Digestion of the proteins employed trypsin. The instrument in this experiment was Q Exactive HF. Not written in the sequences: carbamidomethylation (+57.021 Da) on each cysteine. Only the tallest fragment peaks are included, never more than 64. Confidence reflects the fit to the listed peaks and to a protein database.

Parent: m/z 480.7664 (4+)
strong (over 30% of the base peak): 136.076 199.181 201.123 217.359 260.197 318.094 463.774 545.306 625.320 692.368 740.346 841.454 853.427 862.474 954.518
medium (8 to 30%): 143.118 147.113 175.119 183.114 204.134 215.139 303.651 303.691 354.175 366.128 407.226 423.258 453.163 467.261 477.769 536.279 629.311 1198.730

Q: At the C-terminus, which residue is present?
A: It is lysine (K).

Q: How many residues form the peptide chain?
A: 16 residues.

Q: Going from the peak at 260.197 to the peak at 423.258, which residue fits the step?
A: The step is 163.061; tyrosine (Y) has residue mass 163.063 and matches it.

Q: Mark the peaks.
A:
ion	m/z
imm(Y)	136.076
y1+	147.113
y2+	260.197
internal DSD	318.094
internal SDY	366.128
y3+	423.258
b8++	477.769
y5+	625.320
y6+	740.346
b7+	841.454
y7+	853.427

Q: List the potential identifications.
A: KKLNNNEILLDSDYIK
Assignment confidence: confident
Other possibilities: nothing close

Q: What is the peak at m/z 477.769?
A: At m/z 477.769 the ion is b8++, which denotes the first 8 residues (KKLNNNEI), charge 2+.